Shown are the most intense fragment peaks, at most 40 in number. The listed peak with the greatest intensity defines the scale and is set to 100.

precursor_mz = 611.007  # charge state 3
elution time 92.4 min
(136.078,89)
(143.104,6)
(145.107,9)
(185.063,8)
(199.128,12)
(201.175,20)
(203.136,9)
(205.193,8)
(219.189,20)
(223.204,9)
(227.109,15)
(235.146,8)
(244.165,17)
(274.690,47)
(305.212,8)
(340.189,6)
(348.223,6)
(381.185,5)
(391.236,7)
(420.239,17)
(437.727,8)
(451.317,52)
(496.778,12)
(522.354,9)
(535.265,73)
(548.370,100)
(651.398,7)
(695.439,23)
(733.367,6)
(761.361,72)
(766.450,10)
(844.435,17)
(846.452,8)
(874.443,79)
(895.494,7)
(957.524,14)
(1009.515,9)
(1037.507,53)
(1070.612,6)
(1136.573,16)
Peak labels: 274.69 (y(2)^2+); 305.21 (cleaved tag); 340.19 (internal PEL); 348.22 (y(3)^2+); 420.24 (b(1)); 451.32 (y(1)); 535.27 (b(2)); 548.37 (y(2)); 695.44 (y(3)); 733.37 (a(4)); 761.36 (b(4)); 846.45 (a(5)); 874.44 (b(5)); 1009.52 (a(6)); 1037.51 (b(6)); 1136.57 (b(7))
Proposed peptide: (+304.21)-DDPELYVFPK(+304.21)
Estimated probability: 99%
Monoisotopic mass: 1830.0025 Da
Backbone bonds with an ion: 8 of 9
Observed mass: 1829.999 Da
Order not shown by the fragments: P3-E4

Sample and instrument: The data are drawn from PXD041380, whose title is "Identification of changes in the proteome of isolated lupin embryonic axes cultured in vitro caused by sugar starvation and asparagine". The study's record names Lupinus albus and Lupinus mutabilis. The study asks how sugar starvation and asparagine feeding change the proteome of lupin embryonic axes, with a focus on lipid breakdown, peroxisomes and autophagy. Embryonic axes of white lupin and Andean lupin were isolated from imbibed seeds and cultured for 96 h in the dark on Heller medium with or without 60 mM sucrose, each with or without 35 mM asparagine. Proteins were compared by multiplexed iTRAQ labelling in three independent experiments. Recorded for this sample: material: embryonic axes; time: 96 h in vitro culture; medium: Heller medium. The proteins were cleaved with trypsin. Recorded on Q Exactive.